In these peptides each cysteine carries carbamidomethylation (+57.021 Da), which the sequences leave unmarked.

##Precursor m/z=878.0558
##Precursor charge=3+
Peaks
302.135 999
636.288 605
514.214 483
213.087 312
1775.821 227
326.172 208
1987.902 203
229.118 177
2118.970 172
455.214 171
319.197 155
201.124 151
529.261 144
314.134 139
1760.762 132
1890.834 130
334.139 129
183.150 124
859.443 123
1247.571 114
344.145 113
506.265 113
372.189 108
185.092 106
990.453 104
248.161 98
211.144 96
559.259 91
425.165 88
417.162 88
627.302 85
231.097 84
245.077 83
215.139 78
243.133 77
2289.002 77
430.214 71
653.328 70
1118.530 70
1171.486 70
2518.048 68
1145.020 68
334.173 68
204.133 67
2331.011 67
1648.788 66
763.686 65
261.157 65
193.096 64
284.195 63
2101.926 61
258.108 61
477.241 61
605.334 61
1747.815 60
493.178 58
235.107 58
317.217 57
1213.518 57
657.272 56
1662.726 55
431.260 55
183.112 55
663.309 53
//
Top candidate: IDDPTDSKPEDWDKPEHIPDPDA - highly likely
Molecular formula: C114H166N28O44
Calculated monoisotopic mass: 2631.1613 Da
Error: -6.0 ppm
Matched intensity: 42%
Backbone bonds with an ion: 10 of 22
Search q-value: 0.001
Protein: Calreticulin (Calr, P14211)
Position in protein: 225-247
Residues the ladder does not order: I1-D2, P4-D6, S7-K8, P9-D11, W12-K14, P15-H17, P21-A23
Assigned peaks:
302.14  y3 +PDA
417.16  y4 +D
514.21  y5 +P
627.30  y6 +I
990.45  y9 +PEH
1760.76  y15
1145.02  y20^2
763.69  y20^3
229.12  b2 +ID
344.15  b3 +D
657.27  b6 +PTD
1213.52  b11
2118.97  b18
2101.93  b18-NH3
201.12  a2
314.13  int(DPT)
326.17  int(IPD)
425.17  int(PDPD)
529.26  int(PTDSK)

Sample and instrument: Taxonomy: Mus musculus. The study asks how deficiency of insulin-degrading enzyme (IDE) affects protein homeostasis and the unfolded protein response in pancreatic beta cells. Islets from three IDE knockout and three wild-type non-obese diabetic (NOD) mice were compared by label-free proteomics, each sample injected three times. Experimental condition: strain: NOD; material: pancreatic islets. Enzyme: trypsin. The measurements were made on timsTOF. Processing: isotope clusters collapsed and converted to charge 1; other peaks left as measured.